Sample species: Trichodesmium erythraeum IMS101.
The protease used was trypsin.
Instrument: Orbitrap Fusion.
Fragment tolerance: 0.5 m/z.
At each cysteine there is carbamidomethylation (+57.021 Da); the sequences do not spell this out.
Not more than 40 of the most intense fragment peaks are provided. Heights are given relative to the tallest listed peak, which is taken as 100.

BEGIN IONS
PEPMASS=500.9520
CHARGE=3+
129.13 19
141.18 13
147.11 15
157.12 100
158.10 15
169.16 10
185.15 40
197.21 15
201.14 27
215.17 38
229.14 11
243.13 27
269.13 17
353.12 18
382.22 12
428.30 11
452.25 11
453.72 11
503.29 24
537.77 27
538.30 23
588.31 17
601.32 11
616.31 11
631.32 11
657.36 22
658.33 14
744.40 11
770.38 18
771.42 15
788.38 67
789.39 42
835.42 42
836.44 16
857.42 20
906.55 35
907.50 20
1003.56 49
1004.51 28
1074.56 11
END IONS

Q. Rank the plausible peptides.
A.
* AIEIAPAGFKDQIK (0.99)

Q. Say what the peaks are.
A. 147.11 -> y1 | 503.29 -> y4 | 631.32 -> y5 | 835.42 -> y7 | 906.55 -> y8 | 453.72 -> y8²⁺ | 1003.56 -> y9 | 1074.56 -> y10 | 537.77 -> y10²⁺ | 185.15 -> b2 | 129.13 -> y1-H2O | 243.13 -> y2-NH3 | 157.12 -> a2 | 836.44 -> y7 13C | 907.50 -> y8 13C | 1004.51 -> y9 13C